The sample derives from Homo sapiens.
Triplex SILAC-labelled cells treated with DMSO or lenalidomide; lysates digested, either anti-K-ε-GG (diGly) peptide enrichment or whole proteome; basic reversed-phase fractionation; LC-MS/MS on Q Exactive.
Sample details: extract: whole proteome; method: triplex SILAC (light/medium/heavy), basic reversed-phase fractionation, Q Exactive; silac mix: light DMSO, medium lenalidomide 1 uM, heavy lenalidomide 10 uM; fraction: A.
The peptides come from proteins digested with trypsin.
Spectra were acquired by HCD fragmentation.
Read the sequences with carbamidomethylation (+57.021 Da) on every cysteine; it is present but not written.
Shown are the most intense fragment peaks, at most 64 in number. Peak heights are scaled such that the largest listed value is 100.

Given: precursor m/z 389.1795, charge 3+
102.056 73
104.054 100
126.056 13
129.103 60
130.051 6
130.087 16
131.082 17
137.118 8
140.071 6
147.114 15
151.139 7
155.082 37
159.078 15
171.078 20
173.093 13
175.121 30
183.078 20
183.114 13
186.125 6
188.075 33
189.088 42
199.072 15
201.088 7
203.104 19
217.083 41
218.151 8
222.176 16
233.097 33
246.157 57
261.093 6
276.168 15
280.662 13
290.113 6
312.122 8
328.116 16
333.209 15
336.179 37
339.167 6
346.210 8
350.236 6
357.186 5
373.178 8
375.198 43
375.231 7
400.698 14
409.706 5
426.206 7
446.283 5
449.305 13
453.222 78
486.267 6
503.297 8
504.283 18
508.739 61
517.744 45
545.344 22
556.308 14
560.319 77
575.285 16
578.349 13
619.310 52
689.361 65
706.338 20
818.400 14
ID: MESEEGKEAR (99%)
Molecular formula: C45H76N14O20S; Theoretical neutral mass: 1164.5081 Da; Mass error: +7.3 ppm; Matched intensity: 61%; Bond coverage: 9 of 9; Source protein: Protein PML (PML, P29590); Residues: 491-500; Taxon: Homo sapiens; Order not fixed by the main ion series: none
Peak assignments: 104.054 [imm(M)] | 453.222 [y8++] | 560.319 [y5] | 102.056 [imm(E)] | 689.361 [y6] | 508.739 [y9-H2O++] | 246.157 [y2] | 517.744 [y9++] | 375.198 [y3] | 189.088 [int(ES-CO)] | 217.083 [int(ES)] | 336.179 [y6-H2O++] | 233.097 [a2] | 175.121 [y1] | 183.078 [int(EA-H2O)] | 199.072 [int(ES-H2O)] | 400.698 [y7-H2O++] | 818.400 [y7] | 280.662 [y5++] | 173.093 [int(EA-CO)] | 503.297 [y4] | 201.088 [int(EA)] | 261.093 [b2] | 186.125 [int(GK)] | 486.267 [y4-NH3] | 357.186 [y3-H2O] | 409.706 [y7++]